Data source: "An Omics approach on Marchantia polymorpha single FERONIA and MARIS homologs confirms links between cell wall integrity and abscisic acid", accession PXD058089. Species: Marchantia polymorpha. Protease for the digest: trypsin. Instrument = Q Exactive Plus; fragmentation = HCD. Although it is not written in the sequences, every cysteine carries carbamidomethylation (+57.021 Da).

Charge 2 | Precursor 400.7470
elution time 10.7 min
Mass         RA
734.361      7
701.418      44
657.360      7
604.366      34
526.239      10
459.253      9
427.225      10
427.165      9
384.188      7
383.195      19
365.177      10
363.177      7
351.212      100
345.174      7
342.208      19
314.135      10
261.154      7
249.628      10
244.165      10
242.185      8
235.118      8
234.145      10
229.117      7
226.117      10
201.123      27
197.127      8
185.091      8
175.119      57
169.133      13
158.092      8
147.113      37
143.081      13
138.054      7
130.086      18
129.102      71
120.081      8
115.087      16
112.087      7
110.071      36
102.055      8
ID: VPSELKK [0.85]
Mods: none
Formula: C36H65N9O11
Precursor mass error: -1.1 ppm
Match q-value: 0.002
Residues whose order the peaks leave open: S3-K6
Peak assignments:
ion	m/z
y6++	351.212
y1-H2O+	129.102
y6+	701.418
y1+	147.113
y5+	604.366
y6-H2O++	342.208
y1-NH3+	130.086
a2+	169.133
int PSE	314.135
Imm-E	102.055
b2+	197.127